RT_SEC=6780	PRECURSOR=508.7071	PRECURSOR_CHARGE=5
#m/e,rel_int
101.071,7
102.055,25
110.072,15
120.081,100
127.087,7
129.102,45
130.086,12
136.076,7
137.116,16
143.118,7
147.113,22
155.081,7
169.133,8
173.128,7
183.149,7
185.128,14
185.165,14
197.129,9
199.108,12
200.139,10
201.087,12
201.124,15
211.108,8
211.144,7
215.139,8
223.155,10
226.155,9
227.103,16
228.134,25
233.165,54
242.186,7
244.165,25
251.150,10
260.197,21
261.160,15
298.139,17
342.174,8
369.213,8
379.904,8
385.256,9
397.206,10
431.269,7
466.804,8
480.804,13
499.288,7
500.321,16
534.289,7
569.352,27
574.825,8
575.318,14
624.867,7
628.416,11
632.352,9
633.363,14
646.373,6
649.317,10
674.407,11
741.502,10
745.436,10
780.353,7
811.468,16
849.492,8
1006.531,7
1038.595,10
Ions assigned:
| m/z | ion |
|---|---|
| 101.071 | Imm-Q |
| 102.055 | Imm-E |
| 110.072 | Imm-H |
| 129.102 | y1-18 |
| 130.086 | y1-17 |
| 147.113 | y1 |
| 223.155 | a2 |
| 226.155 | y2-18 |
| 244.165 | y2 |
| 251.150 | b2 |
| 298.139 | int PEA |
| 379.904 | y11(3+) |
| 385.256 | int KGAK |
| 397.206 | int PEAV |
| 431.269 | b8(2+) |
| 480.804 | b9(2+) |
| 500.321 | y5 |
| 569.352 | y11(2+) |
| 624.867 | y12-18(2+) |
| 628.416 | y6 |
| 741.502 | y7 |
Plausible peptides: {"HIGKVVVQVLAEEPEAVLKGAKPK": 0.90}
Mods: none
Elemental formula: C116H199N31O32
Monoisotopic mass: 2538.4897 Da
Precursor error: +3.7 ppm
Share of listed intensity explained: 35%
Backbone bonds with an ion: 9 of 23
Source protein: Fatty acid synthase (FASN, P49327)
Position in protein: 1848-1871
Taxon: Homo sapiens
Observed mass: 2538.499 Da
Order not fixed by the main ion series: H1-I2, G3-Q8, L10-E13, P14-V17, G20-K22

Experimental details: The sample under study is from Homo sapiens. Conditions of this sample: material: breast tumour tissue (FFPE) spiked with super-SILAC mix. Digested with trypsin. Ions fragmented via HCD.